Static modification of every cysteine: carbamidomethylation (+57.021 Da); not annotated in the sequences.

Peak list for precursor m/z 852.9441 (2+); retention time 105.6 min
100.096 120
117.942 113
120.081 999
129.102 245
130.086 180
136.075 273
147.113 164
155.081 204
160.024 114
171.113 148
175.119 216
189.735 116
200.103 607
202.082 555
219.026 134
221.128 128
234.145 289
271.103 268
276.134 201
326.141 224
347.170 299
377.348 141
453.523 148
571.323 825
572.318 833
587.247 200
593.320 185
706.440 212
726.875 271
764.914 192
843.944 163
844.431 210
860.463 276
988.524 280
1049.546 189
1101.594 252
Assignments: [(120.081, "F immonium"), (200.103, "b2"), (347.170, "b3"), (234.145, "y2"), (988.524, "y9"), (860.463, "y8"), (1101.594, "y10"), (129.102, "y1-H2O"), (844.431, "precursor-NH3++"), (587.247, "b5-NH3"), (130.086, "y1-NH3"), (147.113, "y1"), (843.944, "precursor-H2O++")]
Best candidate: QAFQELQGDLVELSK
Match confidence: 99%
Alternatives: none close
Modified residues: none
Chemical formula: C75H121N19O26
Monoisotopic mass: 1703.8730 Da
Error: +0.4 ppm
Explained intensity: 42%
Protein match: Pumilio homolog 3 (Pum3, Q8BKS9)
Position in protein: 196-210
Neutral mass: 1703.874 Da

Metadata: Species: Mus musculus. Sample conditions: strain: E14 embryonic stem cells; material: nuclear extract; genotype: endogenous N-terminal FLAG-HA-tagged Kat6b; treatment: FLAG affinity purification, bait KAT6B; extract: anti-FLAG pull-down eluate, in-gel trypsin digest. Enzymatic digestion was performed using trypsin. Spectra were acquired by HCD fragmentation; the instrument was Orbitrap Fusion Lumos.